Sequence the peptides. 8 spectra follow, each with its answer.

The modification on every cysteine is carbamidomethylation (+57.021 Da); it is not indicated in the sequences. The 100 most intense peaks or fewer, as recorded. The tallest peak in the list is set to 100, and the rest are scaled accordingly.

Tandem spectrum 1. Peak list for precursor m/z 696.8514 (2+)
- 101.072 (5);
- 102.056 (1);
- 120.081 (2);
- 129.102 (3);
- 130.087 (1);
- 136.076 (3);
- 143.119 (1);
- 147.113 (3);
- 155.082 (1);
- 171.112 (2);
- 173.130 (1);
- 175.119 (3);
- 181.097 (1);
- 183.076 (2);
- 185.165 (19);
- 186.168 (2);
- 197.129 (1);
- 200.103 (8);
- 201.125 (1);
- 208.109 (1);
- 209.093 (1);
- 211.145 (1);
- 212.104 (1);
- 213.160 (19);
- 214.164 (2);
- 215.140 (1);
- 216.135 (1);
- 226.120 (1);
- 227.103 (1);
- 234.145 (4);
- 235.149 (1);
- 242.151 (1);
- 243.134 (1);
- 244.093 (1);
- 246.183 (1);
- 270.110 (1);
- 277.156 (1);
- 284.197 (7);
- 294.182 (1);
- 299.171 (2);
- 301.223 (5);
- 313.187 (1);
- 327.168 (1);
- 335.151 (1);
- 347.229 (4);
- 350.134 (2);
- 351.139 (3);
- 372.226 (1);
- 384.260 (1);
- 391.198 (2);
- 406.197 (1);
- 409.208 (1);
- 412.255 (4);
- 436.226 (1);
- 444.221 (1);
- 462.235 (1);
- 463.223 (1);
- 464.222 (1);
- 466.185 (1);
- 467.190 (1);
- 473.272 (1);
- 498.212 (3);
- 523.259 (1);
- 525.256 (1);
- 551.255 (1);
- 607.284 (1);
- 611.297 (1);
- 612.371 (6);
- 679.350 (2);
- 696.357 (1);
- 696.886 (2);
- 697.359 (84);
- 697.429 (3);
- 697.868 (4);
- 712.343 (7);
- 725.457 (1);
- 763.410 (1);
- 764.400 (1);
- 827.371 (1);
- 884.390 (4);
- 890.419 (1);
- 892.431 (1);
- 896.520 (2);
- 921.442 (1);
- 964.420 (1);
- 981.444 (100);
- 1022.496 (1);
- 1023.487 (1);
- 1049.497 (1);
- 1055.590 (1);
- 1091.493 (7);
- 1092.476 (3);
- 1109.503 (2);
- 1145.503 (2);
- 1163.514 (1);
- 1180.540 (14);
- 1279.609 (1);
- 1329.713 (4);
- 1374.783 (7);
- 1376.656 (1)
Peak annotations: {"175.119": "y1", "335.151": "y2", "498.212": "y3", "611.297": "y4", "712.343": "y5", "827.371": "y6", "884.390": "y7", "981.444": "y8", "1109.503": "y9", "1180.540": "y10", "1279.609": "y11", "213.160": "b2", "284.197": "b3", "412.255": "b4", "964.420": "y8-NH3", "1091.493": "y9-H2O", "1092.476": "y9-NH3", "1163.514": "y10-NH3", "764.400": "b8-H2O", "185.165": "a2", "384.260": "a4", "143.119": "int VA-CO", "155.082": "int PG", "171.112": "int VA", "197.129": "int TL-H2O", "200.103": "int AQ", "215.140": "int TL", "226.120": "int QP", "270.110": "int PGD", "277.156": "int LY", "299.171": "int VAQ", "101.072": "Q immonium", "136.076": "Y immonium", "186.168": "a2 13C", "214.164": "b2 13C"}
Match: LVAQPGDTLYCR (prob. 99%)
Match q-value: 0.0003; Neutral mass: 1391.688 Da

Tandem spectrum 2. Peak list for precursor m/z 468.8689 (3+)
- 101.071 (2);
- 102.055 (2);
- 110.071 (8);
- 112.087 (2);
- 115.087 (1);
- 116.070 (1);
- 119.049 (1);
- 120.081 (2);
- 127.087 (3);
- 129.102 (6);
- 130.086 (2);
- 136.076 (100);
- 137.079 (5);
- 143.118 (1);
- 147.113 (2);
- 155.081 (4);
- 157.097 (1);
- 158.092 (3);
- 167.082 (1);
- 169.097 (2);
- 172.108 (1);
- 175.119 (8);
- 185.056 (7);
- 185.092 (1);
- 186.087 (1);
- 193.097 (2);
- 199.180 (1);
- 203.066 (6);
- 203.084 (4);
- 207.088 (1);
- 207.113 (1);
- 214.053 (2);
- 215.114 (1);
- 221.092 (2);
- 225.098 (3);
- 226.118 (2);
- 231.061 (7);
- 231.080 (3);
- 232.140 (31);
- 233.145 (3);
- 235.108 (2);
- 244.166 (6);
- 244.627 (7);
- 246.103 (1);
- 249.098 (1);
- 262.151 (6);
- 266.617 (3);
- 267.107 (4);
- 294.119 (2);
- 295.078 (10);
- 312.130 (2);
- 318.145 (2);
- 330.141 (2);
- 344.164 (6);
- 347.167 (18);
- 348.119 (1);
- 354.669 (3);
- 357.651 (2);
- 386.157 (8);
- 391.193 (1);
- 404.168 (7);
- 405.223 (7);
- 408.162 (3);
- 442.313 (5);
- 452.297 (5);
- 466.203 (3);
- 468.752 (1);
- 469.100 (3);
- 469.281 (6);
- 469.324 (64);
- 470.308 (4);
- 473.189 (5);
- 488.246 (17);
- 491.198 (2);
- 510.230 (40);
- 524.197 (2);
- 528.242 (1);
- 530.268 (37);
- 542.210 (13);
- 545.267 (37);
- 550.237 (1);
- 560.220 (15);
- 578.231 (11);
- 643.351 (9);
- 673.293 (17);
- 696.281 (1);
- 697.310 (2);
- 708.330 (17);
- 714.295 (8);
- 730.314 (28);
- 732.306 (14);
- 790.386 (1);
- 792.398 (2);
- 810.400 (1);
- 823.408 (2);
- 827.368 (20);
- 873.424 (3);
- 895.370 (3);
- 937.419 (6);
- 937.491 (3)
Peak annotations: {"175.119": "y1", "232.140": "y2", "347.167": "y3", "510.230": "y4", "673.293": "y5", "730.314": "y6", "827.368": "y7", "267.107": "b2", "404.168": "b3", "491.198": "b4", "246.103": "b4++", "578.231": "b5", "732.306": "b7", "895.370": "b8", "158.092": "y1-NH3", "215.114": "y2-NH3", "330.141": "y3-NH3", "249.098": "b2-H2O", "386.157": "b3-H2O", "473.189": "b4-H2O", "560.220": "b5-H2O", "714.295": "b7-H2O", "357.651": "b7-H2O++", "102.055": "a1", "550.237": "a5", "127.087": "int PG-CO", "155.081": "int PG", "157.097": "int SP-CO", "167.082": "int SP-H2O", "185.092": "int SP", "193.097": "int GY-CO", "207.088": "int HS-H2O", "221.092": "int GY", "225.098": "int HS", "294.119": "int HSS-H2O", "312.130": "int HSS", "318.145": "int PGY", "110.071": "H immonium", "112.087": "R-NH3 immonium", "136.076": "Y immonium", "137.079": "Y immonium 13C", "233.145": "y2 13C"}
Match: EHHSSPGYYDGR (prob. 99%)
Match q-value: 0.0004; Neutral mass: 1403.585 Da

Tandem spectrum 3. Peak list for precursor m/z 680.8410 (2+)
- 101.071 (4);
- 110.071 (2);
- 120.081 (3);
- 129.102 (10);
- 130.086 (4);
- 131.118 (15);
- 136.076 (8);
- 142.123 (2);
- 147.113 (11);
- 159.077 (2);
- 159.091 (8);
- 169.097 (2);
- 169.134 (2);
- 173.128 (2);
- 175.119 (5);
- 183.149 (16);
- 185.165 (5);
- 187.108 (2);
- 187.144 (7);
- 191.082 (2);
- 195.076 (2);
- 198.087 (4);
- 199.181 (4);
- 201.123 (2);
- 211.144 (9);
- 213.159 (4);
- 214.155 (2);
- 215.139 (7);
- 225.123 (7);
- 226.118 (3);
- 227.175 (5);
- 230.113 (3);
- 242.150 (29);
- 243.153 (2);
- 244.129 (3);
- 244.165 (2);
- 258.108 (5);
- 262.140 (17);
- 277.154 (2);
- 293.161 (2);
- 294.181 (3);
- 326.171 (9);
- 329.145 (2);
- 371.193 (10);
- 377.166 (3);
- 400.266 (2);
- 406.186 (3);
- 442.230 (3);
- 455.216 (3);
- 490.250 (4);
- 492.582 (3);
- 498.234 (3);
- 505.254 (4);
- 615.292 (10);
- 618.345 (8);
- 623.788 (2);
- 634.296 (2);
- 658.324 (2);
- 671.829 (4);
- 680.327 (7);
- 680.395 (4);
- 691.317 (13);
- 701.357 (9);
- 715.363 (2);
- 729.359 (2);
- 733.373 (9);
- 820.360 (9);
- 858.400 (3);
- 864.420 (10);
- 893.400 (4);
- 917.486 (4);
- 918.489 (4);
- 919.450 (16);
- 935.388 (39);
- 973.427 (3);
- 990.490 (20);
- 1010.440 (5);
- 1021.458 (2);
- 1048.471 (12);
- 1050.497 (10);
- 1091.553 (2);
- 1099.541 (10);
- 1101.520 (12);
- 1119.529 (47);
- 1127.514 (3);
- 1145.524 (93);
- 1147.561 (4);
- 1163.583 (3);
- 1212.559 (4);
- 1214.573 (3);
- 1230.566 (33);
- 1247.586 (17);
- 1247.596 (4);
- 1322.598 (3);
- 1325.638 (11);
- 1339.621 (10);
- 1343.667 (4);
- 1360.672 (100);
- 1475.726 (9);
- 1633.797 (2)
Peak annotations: {"147.113": "y1", "262.140": "y2", "377.166": "y3", "490.250": "y4", "618.345": "y5", "733.373": "y6", "919.450": "y7", "990.490": "y8", "1119.529": "y9", "1247.586": "y10", "242.150": "b2", "371.193": "b3", "442.230": "b4", "1099.541": "b9", "1214.573": "b10", "129.102": "y1-H2O", "130.086": "y1-NH3", "244.129": "y2-H2O", "715.363": "y6-H2O", "1101.520": "y9-H2O", "1230.566": "y10-NH3", "615.292": "y10-H2O++", "225.123": "b2-NH3", "214.155": "a2", "671.829": "precursor-H2O++", "1360.672": "precursor", "329.145": "int QEA", "101.071": "Q immonium", "159.091": "W immonium", "243.153": "b2 13C"}
Match: IQEAWDKLDDK (prob. 99%)
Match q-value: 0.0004; Neutral mass: 1359.667 Da

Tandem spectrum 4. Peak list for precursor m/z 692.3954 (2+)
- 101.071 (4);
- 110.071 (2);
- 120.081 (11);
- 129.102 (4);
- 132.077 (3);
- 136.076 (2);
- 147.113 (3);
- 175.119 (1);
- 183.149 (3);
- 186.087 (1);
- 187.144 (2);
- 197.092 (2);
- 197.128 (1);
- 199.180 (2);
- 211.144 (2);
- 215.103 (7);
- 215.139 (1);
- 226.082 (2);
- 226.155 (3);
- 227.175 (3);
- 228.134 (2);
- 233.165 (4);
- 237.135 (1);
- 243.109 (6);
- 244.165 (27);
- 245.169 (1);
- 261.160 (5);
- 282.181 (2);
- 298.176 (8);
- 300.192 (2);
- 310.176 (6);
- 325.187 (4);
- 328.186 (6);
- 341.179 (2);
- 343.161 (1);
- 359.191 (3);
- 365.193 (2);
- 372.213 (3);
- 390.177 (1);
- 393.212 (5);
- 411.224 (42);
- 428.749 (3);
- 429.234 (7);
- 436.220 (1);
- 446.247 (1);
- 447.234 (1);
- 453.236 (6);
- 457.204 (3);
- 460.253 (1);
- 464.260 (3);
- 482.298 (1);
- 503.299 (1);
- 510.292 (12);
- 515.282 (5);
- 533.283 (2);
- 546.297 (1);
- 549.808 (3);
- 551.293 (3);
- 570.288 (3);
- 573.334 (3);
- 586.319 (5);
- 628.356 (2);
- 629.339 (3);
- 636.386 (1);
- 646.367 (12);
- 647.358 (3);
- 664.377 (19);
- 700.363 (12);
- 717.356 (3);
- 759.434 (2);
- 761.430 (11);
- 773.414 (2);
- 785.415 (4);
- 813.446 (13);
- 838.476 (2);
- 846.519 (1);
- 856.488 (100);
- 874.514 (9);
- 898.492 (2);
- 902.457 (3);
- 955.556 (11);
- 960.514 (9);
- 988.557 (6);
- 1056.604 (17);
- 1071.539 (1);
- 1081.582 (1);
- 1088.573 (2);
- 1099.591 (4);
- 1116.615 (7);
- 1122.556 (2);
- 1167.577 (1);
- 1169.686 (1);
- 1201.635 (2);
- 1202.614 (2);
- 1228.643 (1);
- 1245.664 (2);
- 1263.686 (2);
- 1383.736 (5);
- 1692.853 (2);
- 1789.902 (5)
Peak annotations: {"175.119": "y1", "460.253": "y4", "573.334": "y5", "759.434": "y7", "856.488": "y8", "428.749": "y8++", "955.556": "y9", "1056.604": "y10", "1169.686": "y11", "215.103": "b2", "328.186": "b3", "429.234": "b4", "838.476": "y8-H2O", "197.092": "b2-H2O", "310.176": "b3-H2O", "411.224": "b4-H2O", "510.292": "b5-H2O", "300.192": "a3", "187.144": "int TL-CO", "197.128": "int VP", "215.139": "int TL", "298.176": "int TVP"}
Match: [Acetyl]-ATLTVPSVLTSPR (prob. 99%)
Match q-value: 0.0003; Neutral mass: 1382.776 Da

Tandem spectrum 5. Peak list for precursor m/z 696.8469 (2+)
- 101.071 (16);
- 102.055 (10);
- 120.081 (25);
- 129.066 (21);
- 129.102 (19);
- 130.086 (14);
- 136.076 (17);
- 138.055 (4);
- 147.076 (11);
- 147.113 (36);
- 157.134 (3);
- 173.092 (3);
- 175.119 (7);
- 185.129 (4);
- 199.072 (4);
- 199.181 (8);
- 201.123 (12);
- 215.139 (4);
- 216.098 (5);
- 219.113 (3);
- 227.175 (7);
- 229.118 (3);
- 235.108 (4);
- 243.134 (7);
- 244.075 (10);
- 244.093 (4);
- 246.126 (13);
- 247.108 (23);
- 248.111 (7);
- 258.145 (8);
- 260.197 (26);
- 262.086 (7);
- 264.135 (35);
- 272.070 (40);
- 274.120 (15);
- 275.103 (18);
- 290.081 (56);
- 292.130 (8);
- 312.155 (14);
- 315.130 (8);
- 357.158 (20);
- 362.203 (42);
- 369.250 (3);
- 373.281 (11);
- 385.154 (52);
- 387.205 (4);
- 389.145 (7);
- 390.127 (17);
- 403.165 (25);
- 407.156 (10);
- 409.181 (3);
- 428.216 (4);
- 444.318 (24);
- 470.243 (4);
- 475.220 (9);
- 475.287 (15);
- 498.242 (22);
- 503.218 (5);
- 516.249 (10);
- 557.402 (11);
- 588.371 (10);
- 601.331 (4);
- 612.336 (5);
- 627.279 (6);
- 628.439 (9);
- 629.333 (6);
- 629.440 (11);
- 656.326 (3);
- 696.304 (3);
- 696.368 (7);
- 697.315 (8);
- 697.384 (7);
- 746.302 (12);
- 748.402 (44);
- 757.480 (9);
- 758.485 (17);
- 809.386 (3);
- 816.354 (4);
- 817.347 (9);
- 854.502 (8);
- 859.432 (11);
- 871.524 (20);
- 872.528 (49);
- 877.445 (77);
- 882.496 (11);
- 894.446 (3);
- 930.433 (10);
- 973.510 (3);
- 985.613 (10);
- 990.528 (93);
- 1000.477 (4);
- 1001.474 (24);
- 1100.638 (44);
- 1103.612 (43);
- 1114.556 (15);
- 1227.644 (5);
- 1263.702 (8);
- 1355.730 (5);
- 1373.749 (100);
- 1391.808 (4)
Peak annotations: {"147.113": "y1", "362.203": "y3", "475.287": "y4", "588.371": "y5", "748.402": "y6", "877.445": "y7", "990.528": "y8", "1103.612": "y9", "290.081": "b2", "403.165": "b3", "516.249": "b4", "129.102": "y1-H2O", "130.086": "y1-NH3", "258.145": "y2-NH3", "859.432": "y7-H2O", "973.510": "y8-NH3", "272.070": "b2-H2O", "385.154": "b3-H2O", "498.242": "b4-H2O", "627.279": "b5-H2O", "102.055": "a1", "262.086": "a2", "199.181": "int IL-CO", "201.123": "int LS", "215.139": "int LE-CO", "216.098": "int SQ", "227.175": "int IL", "243.134": "int LE", "246.126": "int CI-CO", "274.120": "int CI", "387.205": "int CIL", "101.071": "Q immonium"}
Match: ECILECLLSQK (prob. 99%)
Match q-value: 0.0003; Neutral mass: 1391.679 Da

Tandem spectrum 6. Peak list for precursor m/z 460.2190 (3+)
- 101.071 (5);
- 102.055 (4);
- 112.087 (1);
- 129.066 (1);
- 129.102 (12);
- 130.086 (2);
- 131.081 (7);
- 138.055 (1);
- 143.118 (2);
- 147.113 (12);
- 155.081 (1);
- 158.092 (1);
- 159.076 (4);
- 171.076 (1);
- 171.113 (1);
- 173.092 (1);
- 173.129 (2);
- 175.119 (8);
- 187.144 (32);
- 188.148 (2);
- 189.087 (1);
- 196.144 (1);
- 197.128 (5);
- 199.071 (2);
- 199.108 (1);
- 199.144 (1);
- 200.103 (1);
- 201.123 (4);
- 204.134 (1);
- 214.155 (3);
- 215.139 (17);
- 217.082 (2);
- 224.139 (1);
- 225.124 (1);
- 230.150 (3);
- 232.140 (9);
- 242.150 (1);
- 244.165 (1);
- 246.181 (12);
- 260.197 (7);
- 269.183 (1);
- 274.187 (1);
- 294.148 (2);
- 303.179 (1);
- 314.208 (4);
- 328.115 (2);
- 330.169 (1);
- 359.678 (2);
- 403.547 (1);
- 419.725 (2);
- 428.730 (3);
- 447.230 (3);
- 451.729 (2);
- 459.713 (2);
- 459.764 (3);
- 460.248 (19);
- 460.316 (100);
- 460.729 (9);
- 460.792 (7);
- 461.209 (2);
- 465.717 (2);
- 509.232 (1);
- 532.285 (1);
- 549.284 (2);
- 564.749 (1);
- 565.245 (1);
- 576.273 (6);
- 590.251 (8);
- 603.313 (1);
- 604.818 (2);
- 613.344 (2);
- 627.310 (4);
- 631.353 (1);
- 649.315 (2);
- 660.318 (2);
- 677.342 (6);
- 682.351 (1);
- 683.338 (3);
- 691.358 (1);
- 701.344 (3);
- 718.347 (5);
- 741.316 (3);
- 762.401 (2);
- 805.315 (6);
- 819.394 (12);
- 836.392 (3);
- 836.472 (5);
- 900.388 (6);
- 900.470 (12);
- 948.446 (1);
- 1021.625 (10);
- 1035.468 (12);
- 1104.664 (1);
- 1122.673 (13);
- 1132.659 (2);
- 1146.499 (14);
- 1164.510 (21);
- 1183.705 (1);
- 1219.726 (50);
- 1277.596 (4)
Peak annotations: {"175.119": "y1", "232.140": "y2", "590.251": "y5", "718.347": "y6", "359.678": "y6++", "819.394": "y7", "948.446": "y8", "1035.468": "y9", "1164.510": "y10", "1277.596": "y11", "215.139": "b2", "158.092": "y1-NH3", "465.717": "y8-H2O++", "509.232": "y9-H2O++", "1146.499": "y10-H2O", "197.128": "b2-H2O", "187.144": "a2", "102.055": "E immonium", "112.087": "R-NH3 immonium", "188.148": "a2 13C"}
Match: TLESETKENDGR (prob. 99%)
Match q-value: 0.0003; Neutral mass: 1377.635 Da

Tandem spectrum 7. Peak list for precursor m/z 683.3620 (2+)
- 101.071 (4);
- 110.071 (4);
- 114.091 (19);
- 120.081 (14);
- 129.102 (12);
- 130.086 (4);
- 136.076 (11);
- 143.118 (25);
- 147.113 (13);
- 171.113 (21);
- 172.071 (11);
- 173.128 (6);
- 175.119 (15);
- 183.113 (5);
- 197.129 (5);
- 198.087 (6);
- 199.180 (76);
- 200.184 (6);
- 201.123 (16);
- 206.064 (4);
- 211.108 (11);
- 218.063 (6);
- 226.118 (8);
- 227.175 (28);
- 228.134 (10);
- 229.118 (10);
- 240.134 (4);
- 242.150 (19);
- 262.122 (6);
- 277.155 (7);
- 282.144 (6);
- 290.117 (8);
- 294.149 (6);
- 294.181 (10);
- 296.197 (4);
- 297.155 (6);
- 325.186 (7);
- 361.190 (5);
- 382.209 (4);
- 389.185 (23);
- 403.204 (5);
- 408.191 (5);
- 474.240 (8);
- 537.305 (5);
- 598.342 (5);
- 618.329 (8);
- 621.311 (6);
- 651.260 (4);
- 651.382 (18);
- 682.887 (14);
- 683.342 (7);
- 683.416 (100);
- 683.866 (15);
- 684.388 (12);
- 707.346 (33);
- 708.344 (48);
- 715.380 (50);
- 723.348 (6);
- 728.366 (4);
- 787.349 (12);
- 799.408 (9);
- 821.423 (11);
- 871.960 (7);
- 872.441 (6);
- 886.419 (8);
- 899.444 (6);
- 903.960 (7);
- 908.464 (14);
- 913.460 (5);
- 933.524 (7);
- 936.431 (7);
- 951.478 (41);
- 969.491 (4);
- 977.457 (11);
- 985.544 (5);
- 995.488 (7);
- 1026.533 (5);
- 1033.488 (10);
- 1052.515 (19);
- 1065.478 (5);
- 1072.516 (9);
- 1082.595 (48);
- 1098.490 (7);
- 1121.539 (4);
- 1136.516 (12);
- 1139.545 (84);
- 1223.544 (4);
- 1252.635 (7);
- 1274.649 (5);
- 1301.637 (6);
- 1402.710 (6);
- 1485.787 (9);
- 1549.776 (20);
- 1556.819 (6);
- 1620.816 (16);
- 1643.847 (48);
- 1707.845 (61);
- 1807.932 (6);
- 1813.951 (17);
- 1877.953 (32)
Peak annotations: {"175.119": "y1", "403.204": "y4", "474.240": "y5", "621.311": "y6", "708.344": "y7", "821.423": "y8", "908.464": "y9", "995.488": "y10", "1052.515": "y11", "1139.545": "y12", "1252.635": "y13", "227.175": "b2", "1121.539": "y12-H2O", "296.197": "b3-H2O", "199.180": "a2", "120.081": "F immonium", "200.184": "a2 13C"}
Match: ILSGSSISFAGGNR (prob. 99%)
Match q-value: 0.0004; Neutral mass: 1364.709 Da

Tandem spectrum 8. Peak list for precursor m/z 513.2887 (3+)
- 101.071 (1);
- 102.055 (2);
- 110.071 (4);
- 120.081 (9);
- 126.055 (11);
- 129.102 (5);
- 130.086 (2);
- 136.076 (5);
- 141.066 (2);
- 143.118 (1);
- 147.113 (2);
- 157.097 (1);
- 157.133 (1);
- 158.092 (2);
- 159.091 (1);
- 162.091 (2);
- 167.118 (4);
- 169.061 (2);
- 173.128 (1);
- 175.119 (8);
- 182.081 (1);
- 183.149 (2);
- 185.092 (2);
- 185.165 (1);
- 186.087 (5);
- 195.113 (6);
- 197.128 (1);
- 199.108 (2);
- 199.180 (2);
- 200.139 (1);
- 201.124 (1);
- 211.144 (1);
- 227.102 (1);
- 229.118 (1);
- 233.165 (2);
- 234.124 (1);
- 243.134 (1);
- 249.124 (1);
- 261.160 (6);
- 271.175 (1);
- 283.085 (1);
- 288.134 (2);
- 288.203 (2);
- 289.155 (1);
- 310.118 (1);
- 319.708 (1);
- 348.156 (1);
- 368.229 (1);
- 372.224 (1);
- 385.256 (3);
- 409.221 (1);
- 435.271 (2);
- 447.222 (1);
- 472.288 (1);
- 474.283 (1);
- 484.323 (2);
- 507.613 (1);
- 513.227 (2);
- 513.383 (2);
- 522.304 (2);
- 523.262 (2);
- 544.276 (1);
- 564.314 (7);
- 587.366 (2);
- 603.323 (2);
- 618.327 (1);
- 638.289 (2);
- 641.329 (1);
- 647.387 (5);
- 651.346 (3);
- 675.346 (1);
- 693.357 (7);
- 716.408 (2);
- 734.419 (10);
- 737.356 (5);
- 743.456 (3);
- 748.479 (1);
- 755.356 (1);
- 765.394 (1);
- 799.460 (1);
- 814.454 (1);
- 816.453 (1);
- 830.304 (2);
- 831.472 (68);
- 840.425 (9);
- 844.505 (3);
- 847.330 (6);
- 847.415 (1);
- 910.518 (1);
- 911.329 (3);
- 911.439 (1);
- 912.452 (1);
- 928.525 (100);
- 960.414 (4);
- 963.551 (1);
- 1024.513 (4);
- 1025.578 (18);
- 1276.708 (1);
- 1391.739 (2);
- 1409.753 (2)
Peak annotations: {"175.119": "y1", "288.203": "y2", "474.283": "y3", "587.366": "y4", "743.456": "y6", "844.505": "y7", "1409.753": "y12", "158.092": "y1-NH3", "271.175": "y2-NH3", "963.551": "y8-H2O", "1276.708": "y11-H2O", "1391.739": "y12-H2O", "227.102": "b2-NH3", "507.613": "precursor-NH3+++", "102.055": "E immonium", "110.071": "H immonium", "159.091": "W immonium"}
Match: KDLAEHTGVLWLR (prob. 90%)
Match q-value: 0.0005; Neutral mass: 1536.844 Da

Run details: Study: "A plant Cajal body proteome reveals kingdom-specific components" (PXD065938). Sample origin: Nicotiana benthamiana. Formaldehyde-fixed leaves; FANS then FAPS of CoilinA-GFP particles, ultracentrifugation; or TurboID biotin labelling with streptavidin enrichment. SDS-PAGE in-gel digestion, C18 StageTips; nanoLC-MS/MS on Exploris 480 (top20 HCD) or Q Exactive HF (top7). Enzyme used for proteolysis: trypsin. Fragment m/z values are singly charged equivalents where a charge could be assigned, and as recorded otherwise.